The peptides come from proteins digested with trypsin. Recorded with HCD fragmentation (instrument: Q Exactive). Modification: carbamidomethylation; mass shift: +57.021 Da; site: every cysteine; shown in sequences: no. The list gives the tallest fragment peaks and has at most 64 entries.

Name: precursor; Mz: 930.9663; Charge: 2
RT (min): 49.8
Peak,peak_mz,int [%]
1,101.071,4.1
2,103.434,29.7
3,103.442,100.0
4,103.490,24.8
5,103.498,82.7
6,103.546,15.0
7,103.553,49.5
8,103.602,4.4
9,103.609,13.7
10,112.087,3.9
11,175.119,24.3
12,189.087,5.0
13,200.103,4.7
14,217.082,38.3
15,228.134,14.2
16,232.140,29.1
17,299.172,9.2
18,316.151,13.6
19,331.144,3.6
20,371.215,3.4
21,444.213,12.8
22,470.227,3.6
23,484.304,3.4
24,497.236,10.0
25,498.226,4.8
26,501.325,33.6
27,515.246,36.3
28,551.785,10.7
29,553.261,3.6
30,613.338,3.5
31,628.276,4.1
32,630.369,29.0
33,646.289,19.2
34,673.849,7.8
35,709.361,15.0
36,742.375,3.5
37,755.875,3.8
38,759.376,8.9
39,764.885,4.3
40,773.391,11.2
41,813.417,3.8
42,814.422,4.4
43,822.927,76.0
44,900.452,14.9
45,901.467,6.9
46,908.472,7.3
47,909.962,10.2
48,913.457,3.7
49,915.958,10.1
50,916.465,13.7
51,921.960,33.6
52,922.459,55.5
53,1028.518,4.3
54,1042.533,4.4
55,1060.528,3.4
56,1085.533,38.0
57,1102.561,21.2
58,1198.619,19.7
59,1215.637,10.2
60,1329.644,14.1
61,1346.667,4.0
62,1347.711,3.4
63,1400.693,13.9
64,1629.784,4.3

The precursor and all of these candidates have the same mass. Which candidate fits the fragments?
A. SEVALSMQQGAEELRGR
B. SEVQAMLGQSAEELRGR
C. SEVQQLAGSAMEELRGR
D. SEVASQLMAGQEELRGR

Choose B, SEVQAMLGQSAEELRGR.

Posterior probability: 0.99
Peak assignments: 101.071 (Q immonium), 112.087 (R-NH3 immonium), 175.119 (y1), 189.087 (a2), 200.103 (int QA), 217.082 (b2), 228.134 (int VQ), 232.140 (y2), 299.172 (int VQA), 316.151 (b3), 331.144 (int QAM), 371.215 (y3-NH3), 444.213 (b4), 484.304 (y4-NH3), 497.236 (b5-H2O), 498.226 (b5-NH3), 501.325 (y4), 515.246 (b5), 551.785 (y10(2+)), 613.338 (y5-NH3), 628.276 (b6-H2O), 630.369 (y5), 646.289 (b6), 673.849 (y12(2+)), 709.361 (y13(2+)), 742.375 (y6-NH3), 759.376 (b7), 764.885 (y14-NH3(2+)), 773.391 (y14(2+)), 813.417 (y7-NH3), 814.422 (y15-NH3(2+)), 822.927 (y15(2+)), 900.452 (y8-NH3), 921.960 (precursor-H2O(2+)), 922.459 (precursor-NH3(2+)), 1028.518 (y9-NH3), 1085.533 (y10-NH3), 1102.561 (y10), 1198.619 (y11-NH3), 1215.637 (y11), 1329.644 (y12-NH3), 1346.667 (y12), 1400.693 (y13-NH3), 1629.784 (b15)